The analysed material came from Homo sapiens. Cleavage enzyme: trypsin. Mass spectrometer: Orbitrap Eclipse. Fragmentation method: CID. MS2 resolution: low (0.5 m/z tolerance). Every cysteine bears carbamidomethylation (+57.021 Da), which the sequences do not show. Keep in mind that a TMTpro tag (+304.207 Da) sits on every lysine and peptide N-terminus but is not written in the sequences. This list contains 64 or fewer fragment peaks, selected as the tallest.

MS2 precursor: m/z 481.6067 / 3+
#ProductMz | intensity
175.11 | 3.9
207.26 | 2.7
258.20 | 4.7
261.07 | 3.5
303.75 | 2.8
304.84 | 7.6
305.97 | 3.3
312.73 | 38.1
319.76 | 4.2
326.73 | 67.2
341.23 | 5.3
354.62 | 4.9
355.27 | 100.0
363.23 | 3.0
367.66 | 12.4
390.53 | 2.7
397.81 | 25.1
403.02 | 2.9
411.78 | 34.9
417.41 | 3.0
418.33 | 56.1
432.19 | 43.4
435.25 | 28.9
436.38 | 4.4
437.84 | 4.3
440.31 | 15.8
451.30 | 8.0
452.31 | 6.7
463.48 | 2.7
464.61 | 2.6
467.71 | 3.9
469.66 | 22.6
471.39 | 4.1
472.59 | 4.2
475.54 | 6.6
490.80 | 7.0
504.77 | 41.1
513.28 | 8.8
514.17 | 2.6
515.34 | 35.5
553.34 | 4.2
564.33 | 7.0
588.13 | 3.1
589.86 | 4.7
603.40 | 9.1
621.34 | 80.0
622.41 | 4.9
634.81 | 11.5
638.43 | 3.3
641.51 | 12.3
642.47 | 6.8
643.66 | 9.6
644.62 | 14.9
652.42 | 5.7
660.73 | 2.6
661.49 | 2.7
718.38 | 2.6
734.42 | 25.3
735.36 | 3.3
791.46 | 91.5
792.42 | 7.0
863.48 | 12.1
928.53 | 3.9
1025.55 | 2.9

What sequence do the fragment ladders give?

From precursor m/z 481.6067 and charge 3+, the neutral mass comes to 1441.798 Da.

y ions: C-terminus first, starting mass water plus a proton (19.018):
y1 175.11: +156.09 = R
y3 435.25: +260.14 = a gap that may be E + M, or F + L/I, or L/I + M(+15.99), or P + Y (this step gives no order)
y4 564.33: +129.08 = E
y5 621.34: +57.01 = G
y6 734.42: +113.08 = L/I
y7 791.46: +57.04 = G
y8 928.53: +137.07 = H
y9 1025.55: +97.02 = P
Spacing between the final y ion and MH+: 417.26 = L/I with the terminal +304.21

b fragments, read from the N-terminus, starting with one proton (1.007):
b1 418.33: +417.32 = L/I with the terminal +304.21
b2 515.34: +97.01 = P
b3 652.42: +137.08 = H

Reading, N- to C-terminus: LPHGLGE[gap 260.14]R (unresolved stretches are given as masses). Each L may be isoleucine.

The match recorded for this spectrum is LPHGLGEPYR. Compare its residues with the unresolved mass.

Gap 260.14 -> PY (260.116)
Peptide mass: 1441.800 Da (calculated).

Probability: 99%
Labelled peaks: 355.27 is b4++, 791.46 is y7+, 621.34 is y5+, 326.73 is b3++, 418.33 is b1+, 504.77 is b7++, 515.34 is b2+, 411.78 is b5++, 435.25 is y3+, 734.42 is y6+, 440.31 is b6++, 367.66 is y6++, 634.81 is b9++, 603.40 is y5-H2O+, 513.28 is y9++, 792.42 is y7+ isotope, 564.33 is y4+, 652.42 is b3+, 622.41 is y5+ isotope, 436.38 is y3+ isotope, 553.34 is b8++, 175.11 is y1+, 928.53 is y8+, 735.36 is y6+ isotope, 1025.55 is y9+